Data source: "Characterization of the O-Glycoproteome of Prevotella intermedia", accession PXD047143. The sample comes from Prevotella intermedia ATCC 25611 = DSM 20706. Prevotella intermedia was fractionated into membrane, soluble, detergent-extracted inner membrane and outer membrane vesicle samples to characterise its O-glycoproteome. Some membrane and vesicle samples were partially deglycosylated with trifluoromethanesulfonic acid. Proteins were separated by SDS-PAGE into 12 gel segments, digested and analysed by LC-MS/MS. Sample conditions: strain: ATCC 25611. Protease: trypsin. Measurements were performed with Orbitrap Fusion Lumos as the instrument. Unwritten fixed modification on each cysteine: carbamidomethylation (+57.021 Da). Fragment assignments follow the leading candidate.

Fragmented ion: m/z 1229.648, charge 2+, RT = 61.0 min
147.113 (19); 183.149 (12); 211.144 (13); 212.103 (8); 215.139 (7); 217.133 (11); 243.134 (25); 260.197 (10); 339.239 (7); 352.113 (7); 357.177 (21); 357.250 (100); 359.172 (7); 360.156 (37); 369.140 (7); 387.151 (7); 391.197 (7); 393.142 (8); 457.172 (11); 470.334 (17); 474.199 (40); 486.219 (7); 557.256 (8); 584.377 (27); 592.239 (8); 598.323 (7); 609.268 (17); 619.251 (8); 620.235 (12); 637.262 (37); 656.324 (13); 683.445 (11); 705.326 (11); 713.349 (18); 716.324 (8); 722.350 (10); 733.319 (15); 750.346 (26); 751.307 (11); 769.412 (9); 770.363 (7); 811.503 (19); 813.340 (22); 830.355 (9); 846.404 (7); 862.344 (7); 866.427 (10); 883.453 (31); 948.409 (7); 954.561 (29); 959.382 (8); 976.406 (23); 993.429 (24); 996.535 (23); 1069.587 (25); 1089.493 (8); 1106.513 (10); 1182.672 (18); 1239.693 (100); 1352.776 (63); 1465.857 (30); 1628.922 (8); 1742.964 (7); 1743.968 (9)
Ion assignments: {"1239.69": "y12", "357.25": "y3", "1352.78": "y13", "474.20": "internal NPFD", "360.16": "internal PFD", "637.26": "internal PFDNY", "1465.86": "y14", "954.56": "y9", "584.38": "y5", "750.35": "internal PFDNYI", "1069.59": "y10", "243.13": "b2", "993.43": "b8", "976.41": "b8-NH3", "813.34": "b7-NH3", "357.18": "b3", "147.11": "y1", "811.50": "y8", "1182.67": "y11", "470.33": "y4", "211.14": "internal IP", "183.15": "internal IP-CO", "683.45": "y6", "1106.51": "b9", "260.20": "y2", "1743.97": "y16 isotope", "1628.92": "y15", "393.14": "internal DNY", "1089.49": "b9-NH3", "716.32": "b6", "212.10": "internal NP", "359.17": "internal NPF", "215.14": "a2", "387.15": "internal DE[Methyl]GA", "339.24": "y3-H2O", "1742.96": "y16", "391.20": "internal NYI"}
Best match: LENPFDNYIIGLDE[Methyl]GAVNIPLK (45%) or LENPFDNYILGLDE[Methyl]GAVNIPLK (45%)
These differ only by I and L, which have the same mass.
Measured neutral mass: 2457.281 Da